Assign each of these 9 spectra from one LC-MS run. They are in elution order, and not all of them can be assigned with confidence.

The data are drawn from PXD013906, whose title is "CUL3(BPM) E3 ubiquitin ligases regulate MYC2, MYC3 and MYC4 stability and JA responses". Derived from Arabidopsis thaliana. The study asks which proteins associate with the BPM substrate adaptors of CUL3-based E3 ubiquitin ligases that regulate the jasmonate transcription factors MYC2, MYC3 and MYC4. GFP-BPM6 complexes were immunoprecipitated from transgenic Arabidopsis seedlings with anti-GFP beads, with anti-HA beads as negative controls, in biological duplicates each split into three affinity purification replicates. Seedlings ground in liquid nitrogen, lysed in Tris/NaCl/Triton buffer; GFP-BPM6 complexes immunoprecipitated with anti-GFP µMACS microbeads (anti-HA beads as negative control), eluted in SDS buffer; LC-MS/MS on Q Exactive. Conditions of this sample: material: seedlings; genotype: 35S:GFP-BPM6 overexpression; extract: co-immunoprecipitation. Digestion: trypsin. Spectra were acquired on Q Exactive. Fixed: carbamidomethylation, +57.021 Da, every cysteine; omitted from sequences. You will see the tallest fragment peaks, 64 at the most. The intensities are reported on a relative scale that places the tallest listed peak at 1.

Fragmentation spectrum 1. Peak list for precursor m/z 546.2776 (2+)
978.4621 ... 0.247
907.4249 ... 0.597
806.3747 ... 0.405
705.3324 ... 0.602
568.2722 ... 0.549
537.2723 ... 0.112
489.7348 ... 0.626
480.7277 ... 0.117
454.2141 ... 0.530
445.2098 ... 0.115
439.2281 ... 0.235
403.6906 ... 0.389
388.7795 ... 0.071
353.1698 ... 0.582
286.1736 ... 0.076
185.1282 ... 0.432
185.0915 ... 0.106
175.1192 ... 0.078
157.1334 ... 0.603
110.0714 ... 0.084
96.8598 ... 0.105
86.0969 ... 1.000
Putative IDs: {"IATTHETYR": 0.99}
Precursor neutral mass: 1090.541 Da
What each peak is:
y1: 175.12
y3: 439.23
y4: 568.27
y5: 705.33
y5^2: 353.17
y6: 806.37
y6^2: 403.69
y7: 907.42
y7^2: 454.21
y8: 978.46
y8^2: 489.73
b2: 185.13
b3: 286.17
y7-H2O^2: 445.21
y8-H2O^2: 480.73
a2: 157.13
prec-H2O^2: 537.27
imm L/I: 86.10
imm H: 110.07

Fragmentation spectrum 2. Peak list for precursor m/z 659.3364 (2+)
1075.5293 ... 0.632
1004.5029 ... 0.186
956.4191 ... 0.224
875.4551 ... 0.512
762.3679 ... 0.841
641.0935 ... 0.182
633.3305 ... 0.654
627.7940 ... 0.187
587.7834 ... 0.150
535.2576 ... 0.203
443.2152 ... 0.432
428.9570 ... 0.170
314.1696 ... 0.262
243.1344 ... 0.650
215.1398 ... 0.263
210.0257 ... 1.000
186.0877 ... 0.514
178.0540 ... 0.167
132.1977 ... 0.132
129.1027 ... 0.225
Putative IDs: {"LEAEIEGSGERK": 0.90}
Precursor neutral mass: 1316.658 Da
What each peak is:
y6: 633.33
y7: 762.37
y8: 875.46
y9: 1004.50
y10: 1075.53
b2: 243.13
b3: 314.17
b4: 443.22
y1-H2O: 129.10
a2: 215.14

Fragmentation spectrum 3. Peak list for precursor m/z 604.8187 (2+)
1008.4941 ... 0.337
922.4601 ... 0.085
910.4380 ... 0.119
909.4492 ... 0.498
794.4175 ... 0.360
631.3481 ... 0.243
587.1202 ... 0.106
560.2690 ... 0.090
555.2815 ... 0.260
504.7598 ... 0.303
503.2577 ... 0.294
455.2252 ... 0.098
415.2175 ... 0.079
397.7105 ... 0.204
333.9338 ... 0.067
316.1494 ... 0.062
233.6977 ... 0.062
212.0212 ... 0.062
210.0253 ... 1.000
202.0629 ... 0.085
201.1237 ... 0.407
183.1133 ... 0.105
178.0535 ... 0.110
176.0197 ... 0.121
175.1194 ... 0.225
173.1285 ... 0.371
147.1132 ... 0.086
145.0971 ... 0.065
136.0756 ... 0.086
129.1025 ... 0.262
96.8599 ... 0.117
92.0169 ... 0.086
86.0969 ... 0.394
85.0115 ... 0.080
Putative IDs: {"VTVDYKEAQR": 0.99}
Precursor neutral mass: 1207.623 Da
What each peak is:
y1: 175.12
y4: 503.26
y5: 631.35
y6: 794.42
y6^2: 397.71
y7: 909.45
y7^2: 455.23
y8^2: 504.76
y9^2: 555.28
b2: 201.12
b4: 415.22
b2-H2O: 183.11
b5-H2O: 560.27
a2: 173.13
int. TVD: 316.15
imm Y: 136.08

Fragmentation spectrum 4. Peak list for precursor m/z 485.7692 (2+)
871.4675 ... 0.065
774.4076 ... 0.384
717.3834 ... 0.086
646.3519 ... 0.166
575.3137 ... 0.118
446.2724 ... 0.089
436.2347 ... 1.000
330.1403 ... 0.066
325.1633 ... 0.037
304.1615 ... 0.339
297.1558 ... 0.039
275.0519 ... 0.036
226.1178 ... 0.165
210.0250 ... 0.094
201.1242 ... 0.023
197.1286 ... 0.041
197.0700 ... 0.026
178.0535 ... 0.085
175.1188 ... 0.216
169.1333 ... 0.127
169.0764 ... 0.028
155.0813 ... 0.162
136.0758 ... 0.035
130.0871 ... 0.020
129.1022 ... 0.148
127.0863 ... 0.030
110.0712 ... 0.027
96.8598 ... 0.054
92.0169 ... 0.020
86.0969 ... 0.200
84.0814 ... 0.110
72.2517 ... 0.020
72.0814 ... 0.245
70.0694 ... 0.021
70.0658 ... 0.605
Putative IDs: {"VPGAAEASIR": 0.99}
Precursor neutral mass: 969.524 Da
What each peak is:
y1: 175.12
y4: 446.27
y5: 575.31
y6: 646.35
y7: 717.38
y8: 774.41
y9: 871.47
y9^2: 436.23
b2: 197.13
a2: 169.13
int. PG-CO: 127.09
int. PG: 155.08
int. SI: 201.12
int. PGA: 226.12
int. PGAA: 297.16
imm P: 70.07
imm V: 72.08
imm L/I: 86.10

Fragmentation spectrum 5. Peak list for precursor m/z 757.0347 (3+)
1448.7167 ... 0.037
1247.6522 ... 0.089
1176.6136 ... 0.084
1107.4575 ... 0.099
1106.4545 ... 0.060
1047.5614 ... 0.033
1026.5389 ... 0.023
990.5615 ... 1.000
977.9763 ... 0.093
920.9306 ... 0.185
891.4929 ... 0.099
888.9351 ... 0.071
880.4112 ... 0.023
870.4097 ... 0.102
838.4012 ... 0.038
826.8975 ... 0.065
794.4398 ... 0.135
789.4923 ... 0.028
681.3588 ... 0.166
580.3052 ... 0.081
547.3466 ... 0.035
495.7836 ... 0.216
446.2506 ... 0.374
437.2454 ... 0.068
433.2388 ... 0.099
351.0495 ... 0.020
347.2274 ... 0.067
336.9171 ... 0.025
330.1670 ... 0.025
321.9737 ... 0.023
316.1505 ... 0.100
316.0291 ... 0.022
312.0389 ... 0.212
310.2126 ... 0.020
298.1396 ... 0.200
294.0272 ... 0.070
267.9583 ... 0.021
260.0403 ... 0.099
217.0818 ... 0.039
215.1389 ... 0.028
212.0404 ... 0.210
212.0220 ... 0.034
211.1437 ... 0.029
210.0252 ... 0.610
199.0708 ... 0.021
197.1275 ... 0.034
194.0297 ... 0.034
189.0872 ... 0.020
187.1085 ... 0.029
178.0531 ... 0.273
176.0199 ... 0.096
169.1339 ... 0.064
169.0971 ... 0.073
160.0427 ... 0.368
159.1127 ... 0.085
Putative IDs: {"VSELTSGM(ox)NSAEEENKSLSLK": 0.99}
Precursor neutral mass: 2268.082 Da
What each peak is:
y3: 347.23
y5: 547.35
y7: 789.49
y9: 1047.56
y10: 1176.61
y11: 1247.65
y13: 1448.72
y15^2: 826.90
y16^2: 870.41
y17^2: 920.93
b2: 187.11
b3: 316.15
y10-NH3^2: 580.31
y17-CH4SO^2: 888.94
b2-H2O: 169.10
b3-H2O: 298.14
a2: 159.11
int. SEL: 330.17

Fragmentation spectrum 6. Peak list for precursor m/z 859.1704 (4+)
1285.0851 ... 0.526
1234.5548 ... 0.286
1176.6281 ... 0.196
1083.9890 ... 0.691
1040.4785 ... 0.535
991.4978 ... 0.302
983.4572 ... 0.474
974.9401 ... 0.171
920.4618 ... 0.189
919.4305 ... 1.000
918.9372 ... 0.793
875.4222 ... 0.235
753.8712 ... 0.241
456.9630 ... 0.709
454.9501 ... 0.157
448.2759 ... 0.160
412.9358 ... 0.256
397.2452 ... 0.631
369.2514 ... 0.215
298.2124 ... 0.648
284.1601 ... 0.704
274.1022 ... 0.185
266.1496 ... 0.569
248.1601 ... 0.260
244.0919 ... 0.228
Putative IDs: {"VVVPSVITATGDQSNESNESNEGKASENAATVTK": 0.90}
Precursor neutral mass: 3432.652 Da
What each peak is:
y2: 248.16
y4: 448.28
y9: 920.46
y10: 991.50
y12: 1176.63
y15^2: 753.87
y17^2: 875.42
y18^2: 918.94
y19^2: 983.46
y20^2: 1040.48
y21^2: 1083.99
b3: 298.21
y19-NH3^2: 974.94
int. DQ: 244.09
int. VPS-H2O: 266.15
int. TGD: 274.10
int. VPS: 284.16
int. PSVI: 397.25

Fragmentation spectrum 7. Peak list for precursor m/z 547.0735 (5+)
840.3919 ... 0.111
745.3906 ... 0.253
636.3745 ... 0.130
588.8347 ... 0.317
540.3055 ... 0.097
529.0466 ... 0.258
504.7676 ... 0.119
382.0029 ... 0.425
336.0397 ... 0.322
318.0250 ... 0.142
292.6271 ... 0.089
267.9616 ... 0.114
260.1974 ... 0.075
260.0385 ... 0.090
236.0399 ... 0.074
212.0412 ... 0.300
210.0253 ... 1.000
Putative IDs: {"DPNM(ox)KNPWDKPTDPDSIKNVYLK": 0.60, "something unlisted": 0.40}
Precursor neutral mass: 2730.331 Da
What each peak is:
y2: 260.20
y5: 636.37
y9^2: 540.31
y10^2: 588.83
y13^2: 745.39
b5-H2O^2: 292.63

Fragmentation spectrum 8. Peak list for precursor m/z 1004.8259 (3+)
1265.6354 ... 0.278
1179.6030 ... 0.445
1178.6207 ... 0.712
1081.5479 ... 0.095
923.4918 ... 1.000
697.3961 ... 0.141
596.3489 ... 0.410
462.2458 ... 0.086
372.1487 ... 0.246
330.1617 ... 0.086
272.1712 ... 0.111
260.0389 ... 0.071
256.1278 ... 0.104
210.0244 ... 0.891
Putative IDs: {"NAGESVAITTFGQVDQESPGTPETPNLPR": 0.90}
Precursor neutral mass: 3011.456 Da
What each peak is:
y2: 272.17
y5: 596.35
y6: 697.40
y8: 923.49
y8^2: 462.25
y10: 1081.55
y11: 1178.62
y12: 1265.64
b4: 372.15
int. PGT: 256.13

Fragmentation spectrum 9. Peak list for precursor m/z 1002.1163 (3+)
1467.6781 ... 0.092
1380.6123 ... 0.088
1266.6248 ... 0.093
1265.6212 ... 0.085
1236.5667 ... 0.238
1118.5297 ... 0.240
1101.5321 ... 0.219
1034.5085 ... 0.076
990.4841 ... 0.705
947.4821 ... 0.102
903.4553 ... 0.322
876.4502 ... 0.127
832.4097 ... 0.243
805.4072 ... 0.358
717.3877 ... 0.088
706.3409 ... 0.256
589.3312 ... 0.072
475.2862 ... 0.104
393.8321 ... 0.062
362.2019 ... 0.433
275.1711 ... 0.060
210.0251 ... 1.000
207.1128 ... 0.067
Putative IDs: {"SFDDKIVAASSDWDSDFQSADQNLSQK": 0.99}
Precursor neutral mass: 3003.327 Da
What each peak is:
y2: 275.17
y3: 362.20
y4: 475.29
y5: 589.33
y6: 717.39
y7: 832.41
y8: 903.46
y9: 990.48
y10: 1118.53
y11: 1265.62
y12: 1380.61
y13: 1467.68
b6: 706.34
b7: 805.41
b8: 876.45
b9: 947.48
b10: 1034.51
b12: 1236.57
y10-NH3: 1101.53
a2: 207.11
y11 13C: 1266.62